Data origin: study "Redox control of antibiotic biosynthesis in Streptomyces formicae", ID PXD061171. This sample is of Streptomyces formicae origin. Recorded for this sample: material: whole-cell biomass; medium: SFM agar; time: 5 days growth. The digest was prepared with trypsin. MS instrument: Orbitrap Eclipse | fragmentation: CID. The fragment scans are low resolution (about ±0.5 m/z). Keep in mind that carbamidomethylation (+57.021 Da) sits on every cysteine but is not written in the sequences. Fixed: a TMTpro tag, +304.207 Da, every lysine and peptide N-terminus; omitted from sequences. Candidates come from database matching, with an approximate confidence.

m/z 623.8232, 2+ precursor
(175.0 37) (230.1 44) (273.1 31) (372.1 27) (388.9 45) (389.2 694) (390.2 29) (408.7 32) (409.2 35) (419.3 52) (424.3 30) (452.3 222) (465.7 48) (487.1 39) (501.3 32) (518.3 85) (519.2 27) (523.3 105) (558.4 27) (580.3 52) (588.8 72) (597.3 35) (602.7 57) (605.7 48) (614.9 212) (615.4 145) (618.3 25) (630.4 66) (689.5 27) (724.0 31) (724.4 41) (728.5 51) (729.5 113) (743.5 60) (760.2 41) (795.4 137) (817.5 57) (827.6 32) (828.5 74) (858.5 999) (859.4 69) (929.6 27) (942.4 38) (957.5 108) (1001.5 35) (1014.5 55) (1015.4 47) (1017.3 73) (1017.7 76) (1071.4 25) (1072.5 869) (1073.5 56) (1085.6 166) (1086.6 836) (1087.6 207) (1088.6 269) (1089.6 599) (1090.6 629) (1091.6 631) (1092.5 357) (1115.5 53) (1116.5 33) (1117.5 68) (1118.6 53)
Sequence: FAGYDVDR 99%
Formula: C50[13C]7H84N12[15N]2O17; Monoisotopic mass: 1245.6314 Da; Precursor error: +0.3 ppm; Share of listed intensity explained: 40%; Backbone bonds with an ion: 7 of 7; Taxon: Streptomyces formicae; Observed mass: 1245.632 Da
Identified fragments:
  175.0 y_1
  273.1 y_2-NH3
  389.2 y_3
  390.2 y_3 isotope
  424.3 a_1
  452.3 b_1
  487.1 y_4-NH3
  523.3 b_2
  580.3 b_3
  614.9 precursor-H2O++
  724.4 y_6
  743.5 b_4
  795.4 y_7
  858.5 b_5
  859.4 b_5 isotope
  957.5 b_6
  1072.5 b_7
  1073.5 b_7 isotope